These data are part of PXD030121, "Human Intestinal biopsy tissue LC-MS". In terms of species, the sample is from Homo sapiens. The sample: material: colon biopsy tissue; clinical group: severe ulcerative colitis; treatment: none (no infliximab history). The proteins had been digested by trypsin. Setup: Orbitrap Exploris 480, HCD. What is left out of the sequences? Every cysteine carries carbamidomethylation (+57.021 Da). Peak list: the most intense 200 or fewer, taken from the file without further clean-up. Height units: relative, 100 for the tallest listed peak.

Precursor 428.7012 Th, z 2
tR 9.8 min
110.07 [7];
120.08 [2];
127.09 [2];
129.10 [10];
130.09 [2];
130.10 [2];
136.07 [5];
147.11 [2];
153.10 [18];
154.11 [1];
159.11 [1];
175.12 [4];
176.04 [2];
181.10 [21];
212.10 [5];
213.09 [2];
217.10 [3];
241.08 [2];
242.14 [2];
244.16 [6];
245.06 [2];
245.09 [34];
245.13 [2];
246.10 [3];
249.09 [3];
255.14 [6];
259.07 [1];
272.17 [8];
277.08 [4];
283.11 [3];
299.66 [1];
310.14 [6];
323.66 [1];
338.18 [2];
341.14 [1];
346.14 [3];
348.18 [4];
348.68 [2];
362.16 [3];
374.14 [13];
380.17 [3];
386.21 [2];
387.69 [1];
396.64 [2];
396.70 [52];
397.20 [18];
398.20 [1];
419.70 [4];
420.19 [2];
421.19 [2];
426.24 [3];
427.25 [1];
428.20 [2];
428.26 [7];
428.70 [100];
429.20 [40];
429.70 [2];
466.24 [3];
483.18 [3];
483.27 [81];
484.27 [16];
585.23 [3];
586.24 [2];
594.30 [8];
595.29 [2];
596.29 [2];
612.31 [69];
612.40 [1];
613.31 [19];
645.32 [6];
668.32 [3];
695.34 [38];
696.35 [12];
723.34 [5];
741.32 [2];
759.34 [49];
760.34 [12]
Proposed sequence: PM[+15.9949]EPNPR
Confidence: confident, 99%
Formula: C35H57N11O12S | Calculated monoisotopic mass: 855.3909 Da | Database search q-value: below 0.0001 | Neutral mass: 855.388 Da | Specificity: one end was not made by the enzyme | Order taken from the database: none
Explained peaks: 175.12: y1, 181.10: b2-CH4SO, 212.10: int. PN, 217.10: a2, 242.14: y4++, 245.09: b2, 246.10: b2 M+1, 249.09: int. M[+15.9949]E-CO, 255.14: y2-NH3, 272.17: y2, 277.08: int. M[+15.9949]E, 310.14: b3-CH4SO, 346.14: a3, 348.18: y6-CH4SO++, 348.68: y6-CH4SO++ M+1, 374.14: b3, 380.17: y6++, 386.21: y3, 396.70: precursor-CH4SO++, 397.20: precursor-CH4SO++ M+1, 419.70: precursor-H2O++, 420.19: precursor-H2O++ M+1, 428.70: precursor++, 429.20: precursor++ M+1, 429.70: precursor++ M+2, 466.24: y4-NH3, 483.27: y4, 484.27: y4 M+1, 585.23: b5, 586.24: b5 M+1, 594.30: y5-H2O, 612.31: y5, 613.31: y5 M+1, 695.34: y6-CH4SO, 696.35: y6-CH4SO M+1, 759.34: y6, 760.34: y6 M+1